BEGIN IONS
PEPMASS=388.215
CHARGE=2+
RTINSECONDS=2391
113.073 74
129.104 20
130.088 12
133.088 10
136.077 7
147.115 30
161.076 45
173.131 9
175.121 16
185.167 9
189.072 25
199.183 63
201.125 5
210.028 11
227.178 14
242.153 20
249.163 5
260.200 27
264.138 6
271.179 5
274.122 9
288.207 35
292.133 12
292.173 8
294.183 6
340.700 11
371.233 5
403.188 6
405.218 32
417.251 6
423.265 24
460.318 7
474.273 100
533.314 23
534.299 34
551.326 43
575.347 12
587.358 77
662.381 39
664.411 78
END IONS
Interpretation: GMIGELR (0.99)
Modifications: none
Calculated mass: 774.4058 Da
Explained intensity: 32%
Bond coverage: 5 of 6
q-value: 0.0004
Neutral mass: 774.415 Da
Residues the ladder does not order: G1-M2
Marked peaks: y1 at 175.12 | y2 at 288.21 | y3 at 417.25 | y4 at 474.27 | y5 at 587.36 | y5^2 at 294.18 | b2 at 189.07 | y2-17 at 271.18 | a2 at 161.08

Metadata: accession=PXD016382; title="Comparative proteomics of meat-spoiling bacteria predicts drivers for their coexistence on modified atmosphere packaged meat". Conditions of this sample: material: bacterial cells; medium: meat simulation medium; time: exponential growth phase. Proteolysis: trypsin. Fragmentation was carried out by HCD, with Q Exactive HF-X as the instrument.